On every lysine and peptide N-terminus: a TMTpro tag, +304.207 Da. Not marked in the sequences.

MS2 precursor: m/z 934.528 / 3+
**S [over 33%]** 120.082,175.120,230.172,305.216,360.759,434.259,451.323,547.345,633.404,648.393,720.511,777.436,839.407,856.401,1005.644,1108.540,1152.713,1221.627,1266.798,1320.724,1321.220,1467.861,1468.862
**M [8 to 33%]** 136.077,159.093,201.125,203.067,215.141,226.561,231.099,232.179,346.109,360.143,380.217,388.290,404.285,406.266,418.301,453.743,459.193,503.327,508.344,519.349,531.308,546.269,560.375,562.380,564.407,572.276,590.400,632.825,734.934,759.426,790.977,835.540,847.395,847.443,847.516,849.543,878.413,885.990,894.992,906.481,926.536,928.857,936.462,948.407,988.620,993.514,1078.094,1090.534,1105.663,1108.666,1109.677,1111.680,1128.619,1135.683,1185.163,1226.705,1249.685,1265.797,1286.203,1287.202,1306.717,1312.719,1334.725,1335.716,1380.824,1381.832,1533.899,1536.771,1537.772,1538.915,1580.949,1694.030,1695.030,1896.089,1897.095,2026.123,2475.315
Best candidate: ELTEESDLLSDIFGLDLKR [99%]
Mods: only the fixed ones
Calculated mass: 2800.5355 Da
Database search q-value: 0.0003
Precursor neutral mass: 2800.562 Da
Identified fragments:
175.120: y1
720.511: y3
360.759: y3 2+
835.540: y4
1005.644: y6
503.327: y6 2+
1152.713: y7
1265.797: y8
633.404: y8 2+
1380.824: y9
1467.861: y10
1580.949: y11
790.977: y11 2+
1694.030: y12
847.516: y12 2+
1896.089: y14
434.259: b1
547.345: b2
648.393: b3
777.436: b4
906.481: b5
993.514: b6
1108.540: b7
1221.627: b8
1536.771: b11
590.400: y2-NH3
988.620: y6-NH3
1135.683: y7-NH3
759.426: b4-H2O
1090.534: b7-H2O
406.266: a1
519.349: a2
928.857: parent-NH3 3+
201.125: internal-LS
203.067: internal-SD
215.141: internal-LT
231.099: internal-TE
360.143: internal-TEE
120.082: immonium F
305.216: cleaved tag
1266.798: y8 iso1
1468.862: y10 iso1
1537.772: b11 iso1
1695.030: y12 iso1
1897.095: y14 iso1

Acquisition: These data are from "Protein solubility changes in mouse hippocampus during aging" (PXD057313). Species sampled: Mus musculus. Sample details: run type: fraction series; material: hippocampus; fraction: 1. Cleaved with trypsin. MS/MS on Orbitrap Exploris 480, fragmentation by HCD.